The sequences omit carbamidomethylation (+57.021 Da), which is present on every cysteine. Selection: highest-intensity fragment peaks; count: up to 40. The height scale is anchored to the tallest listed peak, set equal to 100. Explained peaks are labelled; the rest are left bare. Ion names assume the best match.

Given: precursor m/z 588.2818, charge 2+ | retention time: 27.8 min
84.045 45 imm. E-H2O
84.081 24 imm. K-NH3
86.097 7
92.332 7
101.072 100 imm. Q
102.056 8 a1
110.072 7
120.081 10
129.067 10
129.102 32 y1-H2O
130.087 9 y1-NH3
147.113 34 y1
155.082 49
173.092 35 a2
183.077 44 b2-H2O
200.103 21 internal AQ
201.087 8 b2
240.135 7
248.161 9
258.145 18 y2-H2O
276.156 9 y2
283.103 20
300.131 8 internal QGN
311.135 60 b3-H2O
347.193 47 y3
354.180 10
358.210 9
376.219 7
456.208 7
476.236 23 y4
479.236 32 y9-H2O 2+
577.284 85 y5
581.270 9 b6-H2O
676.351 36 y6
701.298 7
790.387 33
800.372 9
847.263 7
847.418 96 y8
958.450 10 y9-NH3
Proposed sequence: EAQGNVTEAEK (confident)
Modifications: none; Calculated monoisotopic mass: 1174.5466 Da; Mass error: +2.1 ppm; Explained intensity: 79%; Bonds covered: 8 of 10; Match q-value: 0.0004; Source protein: Mitochondrial potassium channel (Ccdc51, Q3URS9); Neutral mass: 1174.549 Da; Residues whose order the peaks leave open: E1-A2, G4-N5

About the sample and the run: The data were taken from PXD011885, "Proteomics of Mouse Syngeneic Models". The analysed material came from Mus musculus. Sample conditions: strain: F9; tumor type: teratocarcinoma; extract: membrane-enriched fraction. For digestion, trypsin was used. Note that the data were acquired on Q Exactive with HCD fragmentation.